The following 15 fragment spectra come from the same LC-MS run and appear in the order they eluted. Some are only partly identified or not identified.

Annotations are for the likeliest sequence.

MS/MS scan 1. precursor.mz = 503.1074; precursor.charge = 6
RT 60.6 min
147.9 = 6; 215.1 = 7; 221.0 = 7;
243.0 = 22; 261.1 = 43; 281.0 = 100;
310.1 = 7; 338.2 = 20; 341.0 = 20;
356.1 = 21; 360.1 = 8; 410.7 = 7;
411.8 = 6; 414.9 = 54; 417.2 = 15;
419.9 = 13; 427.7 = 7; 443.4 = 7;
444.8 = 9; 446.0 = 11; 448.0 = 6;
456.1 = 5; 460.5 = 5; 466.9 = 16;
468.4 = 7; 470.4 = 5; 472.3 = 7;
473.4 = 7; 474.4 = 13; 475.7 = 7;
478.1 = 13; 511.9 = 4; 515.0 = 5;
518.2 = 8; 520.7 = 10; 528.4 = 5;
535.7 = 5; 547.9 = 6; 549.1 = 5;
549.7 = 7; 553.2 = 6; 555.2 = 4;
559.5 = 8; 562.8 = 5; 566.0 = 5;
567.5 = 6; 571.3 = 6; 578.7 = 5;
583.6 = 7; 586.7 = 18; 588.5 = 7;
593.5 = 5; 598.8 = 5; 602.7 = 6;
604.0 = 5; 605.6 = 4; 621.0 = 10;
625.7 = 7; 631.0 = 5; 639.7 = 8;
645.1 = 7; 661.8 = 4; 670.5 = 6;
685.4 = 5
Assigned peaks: {"474.4": "y4", "281.0": "b6²⁺"}
ID: SSKSGLFLPLSSVITSYNENTNLSLKTI
Est. probability: 60%
Close rivals: something else - 40%
Measured neutral mass: 3012.601 Da

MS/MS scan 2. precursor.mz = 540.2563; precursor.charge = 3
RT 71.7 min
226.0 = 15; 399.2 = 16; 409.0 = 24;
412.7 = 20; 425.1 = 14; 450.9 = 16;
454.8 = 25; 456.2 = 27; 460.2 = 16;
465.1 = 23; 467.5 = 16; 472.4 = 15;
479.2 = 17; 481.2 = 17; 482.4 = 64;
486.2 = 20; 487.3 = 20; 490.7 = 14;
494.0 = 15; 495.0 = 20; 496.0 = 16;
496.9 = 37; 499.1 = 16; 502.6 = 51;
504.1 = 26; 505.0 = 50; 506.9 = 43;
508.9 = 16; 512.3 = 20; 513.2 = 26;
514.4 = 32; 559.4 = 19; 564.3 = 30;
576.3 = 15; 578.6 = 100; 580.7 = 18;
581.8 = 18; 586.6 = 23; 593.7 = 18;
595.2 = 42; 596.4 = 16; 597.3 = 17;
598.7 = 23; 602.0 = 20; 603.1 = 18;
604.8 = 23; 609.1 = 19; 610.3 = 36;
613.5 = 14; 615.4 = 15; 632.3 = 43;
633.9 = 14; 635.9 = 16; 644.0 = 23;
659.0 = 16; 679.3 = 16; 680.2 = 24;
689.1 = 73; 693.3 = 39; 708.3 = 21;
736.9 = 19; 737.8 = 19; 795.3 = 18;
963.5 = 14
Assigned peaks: {"564.3": "y5", "693.3": "y6 +E", "412.7": "y7²⁺ +M", "456.2": "y8²⁺ +S", "513.2": "y9²⁺ +L", "604.8": "y11²⁺ +AI", "595.2": "b6", "708.3": "b7 +L", "795.3": "b8 +S", "736.9": "b14²⁺", "454.8": "b9-H2O²⁺", "596.4": "b6 iso1"}
ID: DAHSAILSMEC(+57.02)SAVK
Est. probability: 99%
Mods: carbamidomethylation on C11
Share of listed intensity explained: 19%
Bond coverage: 7 of 14
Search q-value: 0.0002
Measured neutral mass: 1617.747 Da
Order not fixed by the main ion series: D1-S4, A5-I6, C11-V14

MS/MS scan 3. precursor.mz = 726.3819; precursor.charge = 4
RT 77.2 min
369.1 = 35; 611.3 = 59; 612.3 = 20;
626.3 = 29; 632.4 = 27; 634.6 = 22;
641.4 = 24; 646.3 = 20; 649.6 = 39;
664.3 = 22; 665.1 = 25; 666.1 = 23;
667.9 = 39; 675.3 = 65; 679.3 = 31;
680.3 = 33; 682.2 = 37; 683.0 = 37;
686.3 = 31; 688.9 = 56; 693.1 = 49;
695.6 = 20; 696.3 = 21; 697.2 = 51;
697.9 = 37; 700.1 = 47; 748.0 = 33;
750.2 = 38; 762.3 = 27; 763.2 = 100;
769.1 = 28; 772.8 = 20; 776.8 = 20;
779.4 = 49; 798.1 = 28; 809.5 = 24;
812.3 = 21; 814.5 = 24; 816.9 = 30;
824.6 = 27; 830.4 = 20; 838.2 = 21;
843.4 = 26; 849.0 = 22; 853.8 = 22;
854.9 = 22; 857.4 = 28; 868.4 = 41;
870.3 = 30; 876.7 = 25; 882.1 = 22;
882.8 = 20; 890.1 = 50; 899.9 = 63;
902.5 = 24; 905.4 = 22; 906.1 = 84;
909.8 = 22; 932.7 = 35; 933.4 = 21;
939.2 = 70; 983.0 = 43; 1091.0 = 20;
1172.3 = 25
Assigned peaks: {"812.3": "y17²⁺", "882.8": "y26³⁺", "983.0": "b20²⁺", "1091.0": "b22²⁺ +SE", "1172.3": "b23²⁺ +Y", "868.4": "y18²⁺ or b17²⁺"}
ID: DAAVKWSHGNTLLAKAAGTASEYKATAVA
Est. probability: 90%
Mods: none
Share of listed intensity explained: 8%
Bond coverage: 5 of 28
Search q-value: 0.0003
Measured neutral mass: 2901.498 Da
Order not fixed by the main ion series: D1-A3, V4-L12, L13-A20, S21-E22, K24-A29

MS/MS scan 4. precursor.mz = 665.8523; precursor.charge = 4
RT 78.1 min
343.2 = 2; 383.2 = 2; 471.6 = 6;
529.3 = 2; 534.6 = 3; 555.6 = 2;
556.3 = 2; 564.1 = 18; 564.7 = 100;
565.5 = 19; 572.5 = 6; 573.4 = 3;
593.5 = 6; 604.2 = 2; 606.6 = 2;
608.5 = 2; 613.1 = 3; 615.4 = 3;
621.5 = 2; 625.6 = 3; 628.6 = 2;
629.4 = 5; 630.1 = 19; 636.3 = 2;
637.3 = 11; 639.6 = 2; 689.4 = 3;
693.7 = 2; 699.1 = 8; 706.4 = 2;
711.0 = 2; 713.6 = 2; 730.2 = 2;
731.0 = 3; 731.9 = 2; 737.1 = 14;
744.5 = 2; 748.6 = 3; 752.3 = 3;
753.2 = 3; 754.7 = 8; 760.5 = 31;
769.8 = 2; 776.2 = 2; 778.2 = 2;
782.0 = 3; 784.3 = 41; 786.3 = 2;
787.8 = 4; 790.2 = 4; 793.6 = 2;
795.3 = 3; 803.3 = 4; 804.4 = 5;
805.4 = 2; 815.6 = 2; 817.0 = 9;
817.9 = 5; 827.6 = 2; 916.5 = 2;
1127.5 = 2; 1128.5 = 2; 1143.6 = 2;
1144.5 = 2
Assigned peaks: {"699.1": "y18³⁺", "817.0": "y22³⁺", "637.3": "b12-H2O²⁺", "760.5": "y20³⁺ or b14²⁺"}
ID: DPVAALVELKRVTKPGGYVC(+57.02)C(+57.02)KEA
Est. probability: 60%
Close rivals: VVAPTSSGKTFISFYAMEKVLRDN - 15%; something else - 25%
Different peptides fit this precursor.
Measured neutral mass: 2659.380 Da

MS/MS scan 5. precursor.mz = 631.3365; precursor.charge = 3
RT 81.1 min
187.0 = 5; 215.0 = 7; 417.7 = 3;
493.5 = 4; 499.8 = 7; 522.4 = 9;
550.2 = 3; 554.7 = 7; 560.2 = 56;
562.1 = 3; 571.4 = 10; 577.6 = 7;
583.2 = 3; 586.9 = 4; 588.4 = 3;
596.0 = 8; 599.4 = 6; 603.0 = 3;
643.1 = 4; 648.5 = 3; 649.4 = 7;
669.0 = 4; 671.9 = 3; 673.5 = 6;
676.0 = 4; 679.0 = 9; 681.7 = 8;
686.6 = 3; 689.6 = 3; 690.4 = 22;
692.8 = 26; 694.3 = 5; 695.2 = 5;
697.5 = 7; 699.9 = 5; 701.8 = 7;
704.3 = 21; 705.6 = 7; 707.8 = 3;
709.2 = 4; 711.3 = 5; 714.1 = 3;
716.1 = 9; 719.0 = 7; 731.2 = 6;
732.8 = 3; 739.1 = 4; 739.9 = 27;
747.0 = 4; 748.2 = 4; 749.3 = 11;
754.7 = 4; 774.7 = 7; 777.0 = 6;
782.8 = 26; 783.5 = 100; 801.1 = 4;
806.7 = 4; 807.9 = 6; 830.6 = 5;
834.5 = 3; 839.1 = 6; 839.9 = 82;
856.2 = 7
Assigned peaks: {"550.2": "y4", "697.5": "y5 +F", "834.5": "y6 +H", "739.9": "y12²⁺", "782.8": "y13²⁺ +S", "522.4": "y13³⁺", "839.9": "y14²⁺ +I", "560.2": "y14³⁺", "215.0": "b2 +DV", "571.4": "b15³⁺"}
ID: DVISVEKTGEHFRLVY
Est. probability: 90%
Mods: none
Share of listed intensity explained: 35%
Bond coverage: 7 of 15
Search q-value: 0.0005
Measured neutral mass: 1890.988 Da
Order not fixed by the main ion series: D1-V2, V5-E10, R13-V15

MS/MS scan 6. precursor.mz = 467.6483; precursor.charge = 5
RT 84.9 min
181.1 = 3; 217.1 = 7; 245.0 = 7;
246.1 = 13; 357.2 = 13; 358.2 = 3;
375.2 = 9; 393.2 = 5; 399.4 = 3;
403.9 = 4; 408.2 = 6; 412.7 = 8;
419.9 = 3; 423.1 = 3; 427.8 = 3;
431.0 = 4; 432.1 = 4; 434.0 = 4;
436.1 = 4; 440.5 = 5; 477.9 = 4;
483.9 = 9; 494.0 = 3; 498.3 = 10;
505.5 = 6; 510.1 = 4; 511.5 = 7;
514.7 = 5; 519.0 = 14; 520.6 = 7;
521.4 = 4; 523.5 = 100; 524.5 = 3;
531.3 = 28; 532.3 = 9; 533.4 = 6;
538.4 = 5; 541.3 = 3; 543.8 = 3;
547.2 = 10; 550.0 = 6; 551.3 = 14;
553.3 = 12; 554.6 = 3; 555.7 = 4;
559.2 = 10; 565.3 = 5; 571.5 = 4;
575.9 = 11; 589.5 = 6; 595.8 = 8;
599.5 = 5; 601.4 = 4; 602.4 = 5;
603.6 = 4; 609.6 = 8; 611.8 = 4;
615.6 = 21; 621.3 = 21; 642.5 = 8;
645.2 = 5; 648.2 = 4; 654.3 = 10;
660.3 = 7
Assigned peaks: {"246.1": "y2 +VK", "375.2": "y3 +E", "531.3": "y5 +GV", "660.3": "y6 +E", "245.0": "b2 +DE", "642.5": "b11²⁺", "559.2": "b14³⁺ +FPF", "621.3": "b16³⁺ +EG", "654.3": "b17³⁺ +V", "357.2": "y3-H2O", "217.1": "a2", "532.3": "y5 iso1"}
ID: DETGHIKLFNKFPFEGVEVK
Est. probability: 99%
Mods: none
Share of listed intensity explained: 26%
Bond coverage: 7 of 19
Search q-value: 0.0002
Measured neutral mass: 2333.205 Da
Order not fixed by the main ion series: D1-E2, T3-K11, F12-F14, V19-K20

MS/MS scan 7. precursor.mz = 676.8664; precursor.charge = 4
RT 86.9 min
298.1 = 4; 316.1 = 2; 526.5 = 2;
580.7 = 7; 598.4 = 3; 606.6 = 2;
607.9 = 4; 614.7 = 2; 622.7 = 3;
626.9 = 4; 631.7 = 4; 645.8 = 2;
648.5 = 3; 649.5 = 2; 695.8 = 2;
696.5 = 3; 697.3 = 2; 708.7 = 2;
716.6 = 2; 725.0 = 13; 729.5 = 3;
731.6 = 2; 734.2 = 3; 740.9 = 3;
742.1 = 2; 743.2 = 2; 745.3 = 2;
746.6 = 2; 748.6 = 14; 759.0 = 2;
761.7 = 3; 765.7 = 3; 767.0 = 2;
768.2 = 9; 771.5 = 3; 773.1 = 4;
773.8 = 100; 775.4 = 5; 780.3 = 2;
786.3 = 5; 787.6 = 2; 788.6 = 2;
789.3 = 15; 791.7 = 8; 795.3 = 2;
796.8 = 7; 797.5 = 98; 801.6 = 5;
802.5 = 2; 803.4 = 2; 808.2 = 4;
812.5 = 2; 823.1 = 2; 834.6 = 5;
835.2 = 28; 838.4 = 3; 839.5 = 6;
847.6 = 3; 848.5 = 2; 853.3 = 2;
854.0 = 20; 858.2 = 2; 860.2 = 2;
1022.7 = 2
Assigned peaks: {"789.3": "y14²⁺", "773.8": "y20³⁺", "797.5": "y21³⁺ +A", "835.2": "y22³⁺ +I", "316.1": "b3 +DSI", "725.0": "b19³⁺", "298.1": "b3-H2O"}
ID: DSIAPLREFVGEEAVRQFKGTVKQ
Est. probability: 99%
Mods: none
Share of listed intensity explained: 56%
Bond coverage: 5 of 23
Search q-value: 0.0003
Measured neutral mass: 2703.436 Da
Order not fixed by the main ion series: D1-S2, P5-V10, G11-K19, G20-Q24

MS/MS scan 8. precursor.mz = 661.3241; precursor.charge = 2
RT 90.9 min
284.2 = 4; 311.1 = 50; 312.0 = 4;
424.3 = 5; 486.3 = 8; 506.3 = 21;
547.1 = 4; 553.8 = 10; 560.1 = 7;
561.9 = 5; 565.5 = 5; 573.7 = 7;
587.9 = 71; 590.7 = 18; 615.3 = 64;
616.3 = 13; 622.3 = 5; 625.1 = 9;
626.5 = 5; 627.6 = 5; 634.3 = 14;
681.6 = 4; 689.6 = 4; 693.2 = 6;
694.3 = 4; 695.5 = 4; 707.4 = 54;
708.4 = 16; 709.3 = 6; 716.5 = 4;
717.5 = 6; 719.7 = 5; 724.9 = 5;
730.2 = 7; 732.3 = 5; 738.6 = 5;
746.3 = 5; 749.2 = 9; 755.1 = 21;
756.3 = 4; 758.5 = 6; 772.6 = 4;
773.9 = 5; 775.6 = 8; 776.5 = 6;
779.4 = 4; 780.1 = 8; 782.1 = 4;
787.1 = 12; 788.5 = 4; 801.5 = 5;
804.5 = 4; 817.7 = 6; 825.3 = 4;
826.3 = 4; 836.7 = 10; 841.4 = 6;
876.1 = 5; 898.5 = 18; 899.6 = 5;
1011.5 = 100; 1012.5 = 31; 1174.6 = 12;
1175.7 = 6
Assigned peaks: {"311.1": "y2 +YE", "424.3": "y3 +I", "707.4": "y5 +PW", "486.3": "b4", "615.3": "b5 +E", "898.5": "b7 +PW", "1011.5": "b8 +I", "506.3": "b8²⁺", "1174.6": "b9 +Y", "587.9": "b9²⁺", "616.3": "b5 iso1", "708.4": "y5 iso1", "899.6": "b7 iso1", "1012.5": "b8 iso1", "1175.7": "b9 iso1"}
ID: DRTIEPWIYE
Est. probability: 99%
Mods: none
Share of listed intensity explained: 61%
Bond coverage: 5 of 9
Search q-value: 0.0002
Measured neutral mass: 1320.634 Da
Order not fixed by the main ion series: D1-I4, P6-W7

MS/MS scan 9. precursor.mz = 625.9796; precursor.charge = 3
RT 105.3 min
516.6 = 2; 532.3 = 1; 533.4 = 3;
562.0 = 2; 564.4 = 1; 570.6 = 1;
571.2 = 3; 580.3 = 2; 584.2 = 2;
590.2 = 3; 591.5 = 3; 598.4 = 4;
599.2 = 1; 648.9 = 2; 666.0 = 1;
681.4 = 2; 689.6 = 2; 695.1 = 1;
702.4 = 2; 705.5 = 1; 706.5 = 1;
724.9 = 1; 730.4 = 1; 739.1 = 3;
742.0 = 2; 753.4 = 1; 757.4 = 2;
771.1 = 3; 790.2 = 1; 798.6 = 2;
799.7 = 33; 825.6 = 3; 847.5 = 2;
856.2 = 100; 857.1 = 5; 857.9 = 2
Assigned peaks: {"598.4": "b10²⁺", "771.1": "b13²⁺ +TDE", "799.7": "b14²⁺ +G", "856.2": "b15²⁺ +I"}
ID: DPRGFALKFYTDEGIF
Est. probability: 99%
Mods: none
Share of listed intensity explained: 70%
Bond coverage: 4 of 15
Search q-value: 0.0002
Measured neutral mass: 1874.917 Da
Order not fixed by the main ion series: D1-Y10, T11-E13

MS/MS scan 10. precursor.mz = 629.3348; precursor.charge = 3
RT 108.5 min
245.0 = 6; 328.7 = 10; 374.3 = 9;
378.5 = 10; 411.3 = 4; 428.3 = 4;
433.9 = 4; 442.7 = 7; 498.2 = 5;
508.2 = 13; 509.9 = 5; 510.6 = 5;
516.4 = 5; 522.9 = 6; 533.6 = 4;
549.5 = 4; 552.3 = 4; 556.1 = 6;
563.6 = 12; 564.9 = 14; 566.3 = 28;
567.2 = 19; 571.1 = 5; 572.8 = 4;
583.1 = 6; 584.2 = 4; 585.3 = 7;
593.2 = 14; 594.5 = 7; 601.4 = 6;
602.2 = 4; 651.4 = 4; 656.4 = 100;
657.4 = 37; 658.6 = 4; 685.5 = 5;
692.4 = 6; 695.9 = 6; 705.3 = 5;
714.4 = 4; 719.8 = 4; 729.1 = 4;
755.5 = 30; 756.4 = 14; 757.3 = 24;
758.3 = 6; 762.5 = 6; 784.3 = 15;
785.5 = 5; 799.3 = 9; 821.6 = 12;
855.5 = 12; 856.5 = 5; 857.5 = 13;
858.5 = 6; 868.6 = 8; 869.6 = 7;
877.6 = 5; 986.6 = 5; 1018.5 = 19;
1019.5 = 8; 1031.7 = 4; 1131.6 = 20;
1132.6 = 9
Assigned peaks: {"374.3": "y3 +LNK", "656.4": "y6 +PQG", "328.7": "y6²⁺", "755.5": "y7 +V", "378.5": "y7²⁺", "868.6": "y8 +I", "1031.7": "y9 +Y", "516.4": "y9²⁺", "601.4": "y11²⁺ +VA", "821.6": "y15²⁺", "245.0": "b2 +DE", "685.5": "b6", "784.3": "b7 +V", "855.5": "b8 +A", "428.3": "b8²⁺", "1018.5": "b9 +Y", "509.9": "b9²⁺", "1131.6": "b10 +I", "566.3": "b10²⁺", "757.3": "y14²⁺ or b14²⁺", "657.4": "y6 iso1", "756.4": "y7 iso1", "785.5": "b7 iso1", "856.5": "b8 iso1", "1019.5": "b9 iso1", "1132.6": "b10 iso1"}
ID: DEEPTLVAYIVPQGLNK
Est. probability: 99%
Mods: none
Share of listed intensity explained: 62%
Bond coverage: 8 of 16
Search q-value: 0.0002
Measured neutral mass: 1884.983 Da
Order not fixed by the main ion series: D1-E2, E3-L6, P12-G14, L15-K17

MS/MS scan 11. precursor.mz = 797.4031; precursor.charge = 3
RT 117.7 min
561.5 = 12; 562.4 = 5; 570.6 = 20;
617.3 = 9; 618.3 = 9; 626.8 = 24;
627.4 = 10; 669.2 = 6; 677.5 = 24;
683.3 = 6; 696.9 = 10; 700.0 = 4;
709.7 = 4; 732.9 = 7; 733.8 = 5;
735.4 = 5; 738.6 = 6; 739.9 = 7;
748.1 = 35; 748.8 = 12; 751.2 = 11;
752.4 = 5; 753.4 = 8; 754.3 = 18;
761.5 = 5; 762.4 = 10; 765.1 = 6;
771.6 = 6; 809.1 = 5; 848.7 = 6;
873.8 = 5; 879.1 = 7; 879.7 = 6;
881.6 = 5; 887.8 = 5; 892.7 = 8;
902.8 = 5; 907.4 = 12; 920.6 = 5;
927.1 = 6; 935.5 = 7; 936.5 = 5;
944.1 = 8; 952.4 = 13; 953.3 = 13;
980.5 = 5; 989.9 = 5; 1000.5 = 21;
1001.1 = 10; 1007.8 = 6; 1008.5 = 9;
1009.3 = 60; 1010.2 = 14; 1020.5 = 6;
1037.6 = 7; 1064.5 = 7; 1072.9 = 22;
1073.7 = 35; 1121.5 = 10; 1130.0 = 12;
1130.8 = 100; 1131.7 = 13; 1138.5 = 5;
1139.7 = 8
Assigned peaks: {"735.4": "y6", "980.5": "y8 +MN", "1037.6": "y9 +G", "617.3": "b5", "1139.7": "b10", "570.6": "b10²⁺", "677.5": "b12²⁺ +LT", "952.4": "b17²⁺", "1009.3": "b18²⁺ +L", "1130.0": "b20²⁺ +KN", "696.9": "b13-H2O²⁺", "762.4": "b14-H2O²⁺", "626.8": "b11²⁺ or y11²⁺"}
ID: DARC(+57.02)NPPQSLLTGMNTFLKNL
Est. probability: 99%
Mods: carbamidomethylation on C4
Share of listed intensity explained: 27%
Bond coverage: 8 of 20
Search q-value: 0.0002
Measured neutral mass: 2389.187 Da
Order not fixed by the main ion series: D1-N5, P6-L10, L11-T12, M14-N15, T16-F17, K19-N20

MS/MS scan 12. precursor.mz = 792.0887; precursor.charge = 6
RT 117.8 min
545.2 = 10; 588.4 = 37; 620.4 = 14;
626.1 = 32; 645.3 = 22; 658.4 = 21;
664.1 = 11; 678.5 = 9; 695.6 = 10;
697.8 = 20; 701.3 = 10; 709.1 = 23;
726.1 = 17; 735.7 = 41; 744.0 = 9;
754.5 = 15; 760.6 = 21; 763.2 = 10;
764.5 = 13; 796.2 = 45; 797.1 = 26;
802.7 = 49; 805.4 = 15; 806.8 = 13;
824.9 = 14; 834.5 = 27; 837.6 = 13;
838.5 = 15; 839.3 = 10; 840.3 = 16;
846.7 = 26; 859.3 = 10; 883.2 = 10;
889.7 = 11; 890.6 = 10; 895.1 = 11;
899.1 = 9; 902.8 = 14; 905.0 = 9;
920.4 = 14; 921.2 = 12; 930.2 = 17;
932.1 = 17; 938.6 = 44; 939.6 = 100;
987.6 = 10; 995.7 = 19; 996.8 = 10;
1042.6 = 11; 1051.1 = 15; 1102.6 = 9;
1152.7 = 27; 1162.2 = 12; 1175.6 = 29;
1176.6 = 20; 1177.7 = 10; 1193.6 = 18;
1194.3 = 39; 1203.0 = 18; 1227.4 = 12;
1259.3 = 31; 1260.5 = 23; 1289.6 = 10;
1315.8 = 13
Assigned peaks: {"545.2": "y4", "658.4": "y5 +L", "805.4": "y6 +F", "1175.6": "y9 +PSW", "588.4": "y9²⁺", "995.7": "y16²⁺", "1259.3": "b22²⁺", "1315.8": "b23²⁺ +I", "938.6": "y23³⁺ or y15²⁺", "1102.6": "b19²⁺ or b10-NH3", "1176.6": "y9 iso1"}
ID: DIDM(+15.99)SKRAGELTTEELERIVTIIQNPSQFKIPSWFLNRQK
Est. probability: 90%
Mods: oxidation on M4
Share of listed intensity explained: 20%
Bond coverage: 7 of 39
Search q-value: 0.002
Measured neutral mass: 4746.489 Da
Order not fixed by the main ion series: D1-I22, N25-I31, P32-W34, N37-K40

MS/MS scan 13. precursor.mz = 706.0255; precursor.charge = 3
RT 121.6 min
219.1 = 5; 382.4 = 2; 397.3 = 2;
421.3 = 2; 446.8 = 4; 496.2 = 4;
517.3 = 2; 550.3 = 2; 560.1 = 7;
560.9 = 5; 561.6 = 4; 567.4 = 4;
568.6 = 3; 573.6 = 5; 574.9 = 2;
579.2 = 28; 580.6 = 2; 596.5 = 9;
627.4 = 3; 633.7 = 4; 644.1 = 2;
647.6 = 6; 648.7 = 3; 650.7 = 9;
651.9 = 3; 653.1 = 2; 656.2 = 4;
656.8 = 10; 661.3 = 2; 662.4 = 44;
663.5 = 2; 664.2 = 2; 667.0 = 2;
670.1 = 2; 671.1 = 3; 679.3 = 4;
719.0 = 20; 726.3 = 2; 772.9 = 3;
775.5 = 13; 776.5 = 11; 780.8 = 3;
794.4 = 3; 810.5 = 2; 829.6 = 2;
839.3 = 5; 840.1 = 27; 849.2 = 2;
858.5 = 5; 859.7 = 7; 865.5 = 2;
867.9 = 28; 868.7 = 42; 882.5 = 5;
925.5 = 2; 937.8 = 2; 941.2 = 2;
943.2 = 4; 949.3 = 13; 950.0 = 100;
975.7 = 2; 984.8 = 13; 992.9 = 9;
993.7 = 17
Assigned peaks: {"219.1": "y2 +SI", "567.4": "y5 +QGY", "794.4": "y7 +LN", "596.5": "b10²⁺", "867.9": "b15²⁺", "579.2": "b15³⁺", "949.3": "b16²⁺ +Y", "992.9": "b17²⁺ +S", "421.3": "y4-H2O", "550.3": "y5-NH3", "775.5": "b13²⁺ or b6-H2O"}
ID: DRRFFAVVEAMLNQGYSI
Est. probability: 99%
Mods: none
Share of listed intensity explained: 21%
Bond coverage: 6 of 17
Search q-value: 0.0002
Measured neutral mass: 2115.055 Da
Order not fixed by the main ion series: D1-A10, L12-N13, Q14-G15

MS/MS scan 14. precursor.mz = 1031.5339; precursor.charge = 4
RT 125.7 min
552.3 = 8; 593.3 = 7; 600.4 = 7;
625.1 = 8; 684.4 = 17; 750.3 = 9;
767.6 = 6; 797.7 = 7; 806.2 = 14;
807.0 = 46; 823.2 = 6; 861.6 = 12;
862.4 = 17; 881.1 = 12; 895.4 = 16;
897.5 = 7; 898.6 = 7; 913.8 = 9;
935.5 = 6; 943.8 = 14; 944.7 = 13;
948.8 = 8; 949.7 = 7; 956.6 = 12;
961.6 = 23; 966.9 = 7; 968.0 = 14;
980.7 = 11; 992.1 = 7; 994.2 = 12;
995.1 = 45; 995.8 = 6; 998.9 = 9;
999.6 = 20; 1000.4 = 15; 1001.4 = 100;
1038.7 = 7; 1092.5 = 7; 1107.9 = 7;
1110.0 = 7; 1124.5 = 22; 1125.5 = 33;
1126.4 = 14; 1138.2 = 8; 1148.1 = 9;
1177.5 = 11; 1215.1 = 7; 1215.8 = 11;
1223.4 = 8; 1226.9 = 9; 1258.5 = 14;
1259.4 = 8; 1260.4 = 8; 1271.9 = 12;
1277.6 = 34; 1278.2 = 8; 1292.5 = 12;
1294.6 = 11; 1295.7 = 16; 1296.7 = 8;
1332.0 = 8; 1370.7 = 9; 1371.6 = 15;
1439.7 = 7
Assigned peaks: {"1124.5": "y10", "1294.6": "y12 +AV", "1370.7": "y25²⁺", "980.7": "y27³⁺ +TV", "600.4": "b6", "897.5": "b9 +PAE", "1177.5": "b22²⁺"}
ID: DASVKVPAEWTTVNIKPKDSVSEVTFAVLSQLSDEGYL
Est. probability: 90%
Mods: none
Share of listed intensity explained: 9%
Bond coverage: 7 of 37
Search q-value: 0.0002
Measured neutral mass: 4122.106 Da
Order not fixed by the main ion series: D1-V6, P7-E9, W10-T11, T12-V13, N14-S22, E23-F26, A27-V28, L29-L38

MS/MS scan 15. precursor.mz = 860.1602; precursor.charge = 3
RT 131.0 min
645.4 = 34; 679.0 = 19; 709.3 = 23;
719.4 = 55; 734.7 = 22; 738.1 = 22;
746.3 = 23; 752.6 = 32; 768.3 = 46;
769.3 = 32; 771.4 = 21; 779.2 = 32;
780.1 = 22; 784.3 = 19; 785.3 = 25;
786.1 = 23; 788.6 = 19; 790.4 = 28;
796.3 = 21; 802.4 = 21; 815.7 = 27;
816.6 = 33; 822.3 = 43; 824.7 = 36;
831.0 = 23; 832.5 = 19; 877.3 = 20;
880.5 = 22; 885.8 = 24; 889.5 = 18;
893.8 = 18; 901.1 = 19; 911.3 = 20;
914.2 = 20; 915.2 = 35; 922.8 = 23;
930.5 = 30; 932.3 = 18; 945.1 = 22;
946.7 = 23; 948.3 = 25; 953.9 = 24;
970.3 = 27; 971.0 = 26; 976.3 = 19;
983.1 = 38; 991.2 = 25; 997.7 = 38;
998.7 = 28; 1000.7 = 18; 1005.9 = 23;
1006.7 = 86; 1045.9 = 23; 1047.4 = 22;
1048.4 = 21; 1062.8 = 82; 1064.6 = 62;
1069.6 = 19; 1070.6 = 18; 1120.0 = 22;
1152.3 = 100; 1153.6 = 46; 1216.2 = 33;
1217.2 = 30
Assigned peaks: {"719.4": "y12²⁺", "768.3": "y13²⁺ +V", "914.2": "y15²⁺ +QY", "1062.8": "y18²⁺ +LAI", "752.6": "b7", "880.5": "b8 +Q", "790.4": "b14²⁺", "997.7": "b17²⁺ +NYH", "1047.4": "b18²⁺ +V", "1152.3": "b20²⁺ +PI", "1216.2": "b21²⁺ +Q"}
ID: DLLLLAIQYVPKVLNYHVPIQE
Est. probability: 99%
Mods: none
Share of listed intensity explained: 25%
Bond coverage: 10 of 21
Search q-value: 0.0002
Measured neutral mass: 2577.459 Da
Order not fixed by the main ion series: D1-L4, L5-I7, P11-L14, N15-H17, P19-I20

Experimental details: The sample was taken from Schizosaccharomyces pombe OY26. Experimental condition: strain: oy26; material: whole cell lysate; extract: in-gel digest with AspN. The proteins were cleaved with Asp-N. Spectra from LTQ Orbitrap Elite, fragmentation method CID. Expect fragment mass errors of up to 0.5 m/z.